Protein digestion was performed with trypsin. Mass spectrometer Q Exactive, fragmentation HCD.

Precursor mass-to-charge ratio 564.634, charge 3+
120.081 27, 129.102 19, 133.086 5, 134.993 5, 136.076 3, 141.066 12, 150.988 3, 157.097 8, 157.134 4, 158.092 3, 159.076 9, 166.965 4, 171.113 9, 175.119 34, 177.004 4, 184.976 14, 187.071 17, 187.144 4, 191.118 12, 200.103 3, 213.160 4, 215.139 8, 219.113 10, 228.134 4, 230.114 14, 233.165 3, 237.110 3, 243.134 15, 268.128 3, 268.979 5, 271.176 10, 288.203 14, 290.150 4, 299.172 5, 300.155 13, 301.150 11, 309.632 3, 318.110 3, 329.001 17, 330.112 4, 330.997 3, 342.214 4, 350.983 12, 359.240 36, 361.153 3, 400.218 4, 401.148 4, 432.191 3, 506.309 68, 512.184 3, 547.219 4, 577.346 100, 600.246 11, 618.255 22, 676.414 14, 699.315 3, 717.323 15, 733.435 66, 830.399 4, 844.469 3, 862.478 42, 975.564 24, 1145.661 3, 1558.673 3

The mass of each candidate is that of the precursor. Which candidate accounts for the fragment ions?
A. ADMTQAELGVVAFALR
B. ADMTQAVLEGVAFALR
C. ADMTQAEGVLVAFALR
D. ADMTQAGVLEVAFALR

ADMTQAVLEGVAFALR (B).

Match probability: 0.99
Ions assigned:
120.081 → imm. F
129.102 → internal GV-CO
157.097 → internal GV
158.092 → y1-NH3
159.076 → a2
171.113 → internal AV
175.119 → y1
187.071 → b2
191.118 → internal AF-CO
200.103 → internal QA
213.160 → internal VL
215.139 → internal LE-CO
219.113 → internal AF
228.134 → internal GVA
230.114 → internal TQ
243.134 → internal LE
271.176 → y2-NH3
288.203 → y2
290.150 → internal AFA
299.172 → internal QAV
300.155 → internal LEG
301.150 → internal TQA
318.110 → b3
342.214 → y3-NH3
359.240 → y3
361.153 → internal MTQ
400.218 → internal TQAV
401.148 → b4-H2O
432.191 → internal MTQA
506.309 → y4
547.219 → b5
577.346 → y5
600.246 → b6-H2O
618.255 → b6
676.414 → y6
699.315 → b7-H2O
717.323 → b7
733.435 → y7
844.469 → y8-H2O
862.478 → y8
975.564 → y9
1145.661 → y11